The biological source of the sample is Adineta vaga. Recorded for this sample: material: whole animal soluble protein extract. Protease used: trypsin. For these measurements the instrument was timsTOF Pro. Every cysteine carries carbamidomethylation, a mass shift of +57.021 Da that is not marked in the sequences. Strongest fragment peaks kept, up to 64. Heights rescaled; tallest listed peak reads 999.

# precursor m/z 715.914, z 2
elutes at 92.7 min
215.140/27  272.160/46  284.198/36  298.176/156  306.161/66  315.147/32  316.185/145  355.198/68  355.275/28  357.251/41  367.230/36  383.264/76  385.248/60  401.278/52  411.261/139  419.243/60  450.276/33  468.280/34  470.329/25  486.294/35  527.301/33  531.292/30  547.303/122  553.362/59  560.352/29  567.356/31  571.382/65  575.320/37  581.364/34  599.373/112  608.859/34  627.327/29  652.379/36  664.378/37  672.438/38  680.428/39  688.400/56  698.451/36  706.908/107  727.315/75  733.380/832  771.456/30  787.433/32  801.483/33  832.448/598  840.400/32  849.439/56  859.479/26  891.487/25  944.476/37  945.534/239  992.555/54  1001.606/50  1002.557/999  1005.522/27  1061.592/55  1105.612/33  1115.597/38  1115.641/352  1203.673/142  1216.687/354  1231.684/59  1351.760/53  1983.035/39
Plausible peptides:
- TLTLGLVWQIMR, 99%
Modifications: none; Chemical formula: C66H111N17O16S; Theoretical neutral mass: 1429.8115 Da; Cleavages seen: 9 of 11; Measured neutral mass: 1429.813 Da
Labelled peaks: 1002.557 y8, 733.380 y5, 832.448 y6, 1216.687 y10, 1115.641 y9, 945.534 y7, 298.176 b3-H2O, 316.185 b3, 411.261 b4-H2O, 547.303 y4, 599.373 b6, 706.908 p-H2O++, 383.264 internal LGLV, 306.161 y2, 571.382 a6, 385.248 internal LTLG, 419.243 y3, 272.160 internal TLG, 680.428 b7-H2O, 698.451 b7, 284.198 internal LGL, 486.294 b5, 608.859 y10++, 468.280 b5-H2O, 581.364 b6-H2O, 527.301 internal LVWQ, 315.147 internal WQ, 215.140 b2